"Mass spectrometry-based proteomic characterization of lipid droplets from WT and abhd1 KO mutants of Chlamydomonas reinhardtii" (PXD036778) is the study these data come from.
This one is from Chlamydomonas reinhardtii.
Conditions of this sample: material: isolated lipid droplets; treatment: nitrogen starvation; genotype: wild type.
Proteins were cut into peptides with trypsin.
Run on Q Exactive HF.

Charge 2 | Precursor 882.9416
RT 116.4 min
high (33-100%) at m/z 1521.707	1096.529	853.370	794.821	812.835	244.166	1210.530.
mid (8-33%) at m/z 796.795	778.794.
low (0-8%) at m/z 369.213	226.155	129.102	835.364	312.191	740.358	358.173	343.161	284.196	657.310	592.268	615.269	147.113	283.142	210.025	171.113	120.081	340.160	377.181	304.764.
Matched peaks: 147.113 = y(1) +K, 244.166 = y(2) +P, 740.358 = y(6), 1096.529 = y(10), 312.191 = b(3) +(fo)-GLL, 369.213 = b(4) +G, 1521.707 = b(15), 129.102 = y(1)-H2O, 226.155 = y(2)-H2O, 171.113 = a(2), 284.196 = a(3), 343.161 = LGGD internal, 358.173 = GGDK internal, 120.081 = immonium F
First choice: (fo)-GLLGGDKPTGTFSFDPK
Assignment confidence: very weak
Alternatives: nothing close